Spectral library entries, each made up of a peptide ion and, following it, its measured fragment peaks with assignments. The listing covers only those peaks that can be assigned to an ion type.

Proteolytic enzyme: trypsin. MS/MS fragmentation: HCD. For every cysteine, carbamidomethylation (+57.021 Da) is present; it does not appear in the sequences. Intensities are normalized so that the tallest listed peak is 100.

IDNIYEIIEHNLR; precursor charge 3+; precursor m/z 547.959
175.119 / 19 [y1]
200.140 / 59 [internal NI-CO]
201.124 / 39 [a2]
202.082 / 7 [internal DN-CO]
215.141 / 13 [internal EI-CO]
228.135 / 23 [internal NI]
229.119 / 56 [b2]
230.079 / 78 [internal DN]
243.136 / 8 [internal EI]
249.160 / 12 [internal IY-CO]
265.119 / 18 [internal YE-CO]
270.158 / 8 [y4(2+)]
277.156 / 7 [internal IY]
288.204 / 7 [y2]
293.114 / 51 [internal YE]
315.167 / 8 [a3]
325.156 / 7 [b3-H2O]
343.163 / 60 [b3]
391.218 / 12 [y6(2+)]
402.248 / 19 [y3]
406.199 / 30 [internal IYE]
447.763 / 15 [y7(2+)]
503.278 / 19 [y8-H2O(2+)]
520.245 / 9 [internal NIYE]
539.308 / 56 [y4]
593.817 / 33 [y9(2+)]
650.359 / 18 [y10(2+)]
668.349 / 93 [y5]
748.358 / 12 [b6]
781.430 / 100 [y6]
877.492 / 7 [y7-NH3]
894.518 / 66 [y7]
1005.548 / 16 [y8-H2O]
1023.561 / 73 [y8]
1186.615 / 74 [y9]
Match probability: 99%

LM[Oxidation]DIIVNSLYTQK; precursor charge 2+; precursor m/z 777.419
261.125 / 33 [b2]
376.153 / 100 [b3]
461.244 / 40 [a4]
489.239 / 42 [b4]
539.286 / 39 [y4]
853.449 / 42 [y7]
952.512 / 82 [y8]
1065.599 / 61 [y9]
1293.696 / 56 [y11]
Match probability: 99%

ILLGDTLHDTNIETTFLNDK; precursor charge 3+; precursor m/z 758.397
199.181 / 100 [a2]
215.140 / 8 [internal TL]
227.176 / 44 [b2]
376.183 / 15 [y3]
489.269 / 9 [y4]
636.340 / 14 [y5]
737.382 / 8 [y6]
774.378 / 9 [y13(2+)]
838.421 / 9 [y7]
949.447 / 8 [y8-H2O]
967.468 / 24 [y8]
1024.005 / 23 [y18(2+)]
1024.499 / 36 [y18(2+) 13C]
1080.546 / 15 [y9]
1194.599 / 8 [y10]
1288.675 / 8 [b12-H2O]
1410.675 / 12 [y12]
Match probability: 99%

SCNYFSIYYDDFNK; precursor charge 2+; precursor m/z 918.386
220.076 / 12 [a2]
248.071 / 100 [b2]
261.156 / 30 [y2]
362.114 / 42 [b3]
408.225 / 24 [y3]
497.180 / 17 [a4]
523.257 / 23 [y4]
525.179 / 24 [b4]
638.276 / 31 [y5]
801.346 / 38 [y6]
964.404 / 57 [y7]
1077.488 / 20 [y8]
1164.527 / 55 [y9]
1311.585 / 36 [y10]
1474.677 / 11 [y11]
1588.703 / 9 [y12]
Match probability: 99%

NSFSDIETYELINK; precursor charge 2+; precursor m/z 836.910
174.087 / 83 [a2]
184.072 / 24 [b2-H2O]
185.057 / 12 [b2-NH3]
200.141 / 23 [internal IN-CO]
202.083 / 100 [b2]
207.114 / 35 [internal SF-CO]
215.139 / 11 [internal IE-CO]
228.135 / 24 [internal IN]
235.109 / 33 [internal SF]
243.137 / 17 [internal IE]
261.157 / 87 [y2]
331.142 / 53 [b3-H2O]
332.127 / 41 [b3-NH3]
349.151 / 72 [b3]
374.241 / 42 [y3]
406.197 / 16 [internal YEL]
418.173 / 13 [b4-H2O]
419.158 / 24 [b4-NH3]
487.324 / 59 [y4]
507.245 / 25 [internal IETY]
523.203 / 16 [internal ETYE]
533.201 / 15 [b5-H2O]
534.180 / 12 [b5-NH3]
551.211 / 16 [b5]
616.364 / 28 [y5]
779.430 / 38 [y6]
880.479 / 53 [y7]
991.515 / 17 [y8-H2O]
1009.523 / 91 [y8]
1122.609 / 42 [y9]
1186.498 / 20 [b10]
1237.623 / 45 [y10]
1324.662 / 99 [y11]
1471.727 / 34 [y12]
Match probability: 99%